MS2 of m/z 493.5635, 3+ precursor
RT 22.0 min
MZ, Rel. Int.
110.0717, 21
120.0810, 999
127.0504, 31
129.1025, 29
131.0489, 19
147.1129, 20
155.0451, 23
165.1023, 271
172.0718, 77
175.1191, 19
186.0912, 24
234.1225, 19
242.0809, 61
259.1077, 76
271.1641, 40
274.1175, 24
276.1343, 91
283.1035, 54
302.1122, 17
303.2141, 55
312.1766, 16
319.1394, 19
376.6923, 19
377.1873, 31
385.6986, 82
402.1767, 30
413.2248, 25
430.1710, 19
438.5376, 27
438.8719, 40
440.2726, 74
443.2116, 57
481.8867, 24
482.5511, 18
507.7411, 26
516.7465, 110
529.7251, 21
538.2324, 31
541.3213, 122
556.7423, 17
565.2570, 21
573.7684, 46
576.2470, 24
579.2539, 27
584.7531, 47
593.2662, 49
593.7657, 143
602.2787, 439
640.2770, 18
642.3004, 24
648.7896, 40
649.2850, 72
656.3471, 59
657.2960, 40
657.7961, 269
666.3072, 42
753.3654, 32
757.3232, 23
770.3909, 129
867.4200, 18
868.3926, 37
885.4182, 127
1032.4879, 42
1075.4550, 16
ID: FQGNFDNDTHRK
Probability: 99%
Precursor mass error: -0.8 ppm; Source protein: EGF-like repeat and discoidin I-like domain-containing protein 3 (EDIL3, O43854); Protein's organism: Homo sapiens; Precursor neutral mass: 1477.669 Da; Order taken from the database: none
Marked peaks:
| m/z | ion |
|---|---|
| 110.0717 | imm. H |
| 120.0810 | imm. F |
| 129.1025 | y1-H2O |
| 147.1129 | y1 |
| 172.0718 | internal-GN |
| 259.1077 | b2-NH3 |
| 271.1641 | y4^2 |
| 276.1343 | b2 |
| 303.2141 | y2 |
| 319.1394 | internal-GNF |
| 376.6923 | y6-H2O^2 |
| 377.1873 | y6-NH3^2 |
| 385.6986 | y6^2 |
| 430.1710 | b4-NH3 |
| 440.2726 | y3 |
| 443.2116 | y7^2 |
| 507.7411 | y8-H2O^2 |
| 516.7465 | y8^2 |
| 541.3213 | y4 |
| 565.2570 | y9-NH3^2 |
| 573.7684 | y9^2 |
| 593.7657 | y10-NH3^2 |
| 602.2787 | y10^2 |
| 656.3471 | y5 |
| 666.3072 | y11^2 |
| 753.3654 | y6-NH3 |
| 770.3909 | y6 |
| 868.3926 | y7-NH3 |
| 885.4182 | y7 |
| 1032.4879 | y8 |

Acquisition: The analysed material came from Homo sapiens. The spectra were recorded with HCD fragmentation.